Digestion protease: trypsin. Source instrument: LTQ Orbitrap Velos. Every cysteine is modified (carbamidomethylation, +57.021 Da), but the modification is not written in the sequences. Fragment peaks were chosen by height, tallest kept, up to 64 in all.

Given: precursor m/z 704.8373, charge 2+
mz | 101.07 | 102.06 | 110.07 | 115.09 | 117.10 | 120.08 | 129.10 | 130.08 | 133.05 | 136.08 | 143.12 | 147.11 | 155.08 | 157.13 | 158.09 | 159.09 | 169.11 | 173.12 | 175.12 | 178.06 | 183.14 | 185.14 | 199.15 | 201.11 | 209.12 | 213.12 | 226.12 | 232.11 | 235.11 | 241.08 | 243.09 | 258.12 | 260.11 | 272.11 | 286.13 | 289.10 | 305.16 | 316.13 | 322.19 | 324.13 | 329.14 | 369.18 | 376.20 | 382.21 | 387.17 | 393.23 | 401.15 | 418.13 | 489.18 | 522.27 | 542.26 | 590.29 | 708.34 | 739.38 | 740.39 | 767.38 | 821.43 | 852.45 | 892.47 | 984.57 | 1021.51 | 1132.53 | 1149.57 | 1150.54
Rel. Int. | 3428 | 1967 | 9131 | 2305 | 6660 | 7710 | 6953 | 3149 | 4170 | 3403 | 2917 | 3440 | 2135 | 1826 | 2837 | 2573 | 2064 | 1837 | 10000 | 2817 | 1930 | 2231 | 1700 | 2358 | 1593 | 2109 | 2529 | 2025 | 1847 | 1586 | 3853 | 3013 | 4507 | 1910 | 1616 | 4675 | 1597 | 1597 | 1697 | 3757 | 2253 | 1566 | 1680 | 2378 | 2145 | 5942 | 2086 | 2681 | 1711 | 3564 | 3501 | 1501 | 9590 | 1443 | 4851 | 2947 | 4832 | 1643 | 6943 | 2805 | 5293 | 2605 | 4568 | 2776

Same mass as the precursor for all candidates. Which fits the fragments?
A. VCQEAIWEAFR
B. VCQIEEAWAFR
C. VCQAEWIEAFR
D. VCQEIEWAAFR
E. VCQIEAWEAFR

Chosen: A (VCQEAIWEAFR).

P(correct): 99%
Annotation: Imm-Q 101.07, Imm-E 102.06, Imm-F 120.08, Imm-W 159.09, y1 175.12, a2 232.11, b2 260.11, y2-NH3 305.16, y2 322.19, int. QEA 329.14, y3-NH3 376.20, int. WEA 387.17, y3 393.23, int. CQEA 489.18, y4 522.27, y5 708.34, y6 821.43, y7 892.47, y8 1021.51, y9-NH3 1132.53, y9 1149.57